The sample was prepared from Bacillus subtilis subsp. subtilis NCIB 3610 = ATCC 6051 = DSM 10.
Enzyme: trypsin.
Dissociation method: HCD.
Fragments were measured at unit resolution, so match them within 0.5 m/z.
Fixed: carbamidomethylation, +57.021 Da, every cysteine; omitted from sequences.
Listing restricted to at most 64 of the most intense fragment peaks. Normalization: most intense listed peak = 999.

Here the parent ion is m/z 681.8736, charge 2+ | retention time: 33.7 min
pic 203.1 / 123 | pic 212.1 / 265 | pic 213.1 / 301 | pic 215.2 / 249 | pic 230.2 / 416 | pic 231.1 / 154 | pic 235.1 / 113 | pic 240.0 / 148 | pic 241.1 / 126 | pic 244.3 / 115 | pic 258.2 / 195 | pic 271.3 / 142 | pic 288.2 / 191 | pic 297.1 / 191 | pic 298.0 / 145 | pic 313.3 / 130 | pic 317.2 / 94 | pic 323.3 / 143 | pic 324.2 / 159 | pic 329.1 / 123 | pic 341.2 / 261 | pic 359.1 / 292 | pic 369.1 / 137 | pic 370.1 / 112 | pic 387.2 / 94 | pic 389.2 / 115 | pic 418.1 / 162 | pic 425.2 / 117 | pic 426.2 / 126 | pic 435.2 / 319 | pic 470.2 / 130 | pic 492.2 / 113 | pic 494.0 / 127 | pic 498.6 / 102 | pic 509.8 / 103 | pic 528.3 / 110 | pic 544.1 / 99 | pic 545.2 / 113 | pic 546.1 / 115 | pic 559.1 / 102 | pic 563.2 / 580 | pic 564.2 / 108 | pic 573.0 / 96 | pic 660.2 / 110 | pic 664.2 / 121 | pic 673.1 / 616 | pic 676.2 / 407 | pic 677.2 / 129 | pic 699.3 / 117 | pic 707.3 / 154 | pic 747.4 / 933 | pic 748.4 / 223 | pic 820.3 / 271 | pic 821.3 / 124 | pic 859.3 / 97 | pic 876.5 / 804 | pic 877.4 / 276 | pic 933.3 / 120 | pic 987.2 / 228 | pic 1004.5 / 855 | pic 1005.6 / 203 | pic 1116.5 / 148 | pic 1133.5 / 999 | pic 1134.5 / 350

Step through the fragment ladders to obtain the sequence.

The neutral mass is 1361.733 Da for the 2+ precursor at m/z 681.8736.

y series | from C-terminus | start H2O + H+ (19.018):
y2 288.2: +269.2 = possibly L/I + R (order not shown)
y3 435.2: +147.0 = F
y4 563.2: +128.0 = K/Q
y5 676.2: +113.0 = L/I
y6 747.4: +71.2 = A
y7 876.5: +129.1 = E
y8 1004.5: +128.0 = K/Q
y9 1133.5: +129.0 = E
Beyond the last y ion, up to the whole peptide (MH+): 229.2 = possibly D + N, or K/Q + T (order not shown)

b series, N-terminal residue first, counted from a proton (1.007):
b2 230.2: +229.2 = possibly D + N, or K/Q + T (order not shown)
b3 359.1: +128.9 = E

From these steps alone: <229.2>E(K/Q)EAL(K/Q)F<269.2>. L = Leu or Ile.

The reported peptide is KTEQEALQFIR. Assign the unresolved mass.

KT weighs 229.143, for the gap of 229.2.
IR weighs 269.185, for the gap of 269.2.
Peptide mass: 1361.730 Da (calculated).

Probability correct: 0.99
Peak labels: 288.2: y2, 435.2: y3, 563.2: y4, 676.2: y5, 747.4: y6, 876.5: y7, 1004.5: y8, 1133.5: y9, 230.2: b2, 359.1: b3, 545.2: y4-H2O, 1116.5: y9-NH3, 212.1: b2-H2O, 213.1: b2-NH3, 341.2: b3-H2O, 470.2: b4-NH3, 673.1: precursor-H2O++, 564.2: y4 isotope, 677.2: y5 isotope, 748.4: y6 isotope, 877.4: y7 isotope, 1005.6: y8 isotope, 1134.5: y9 isotope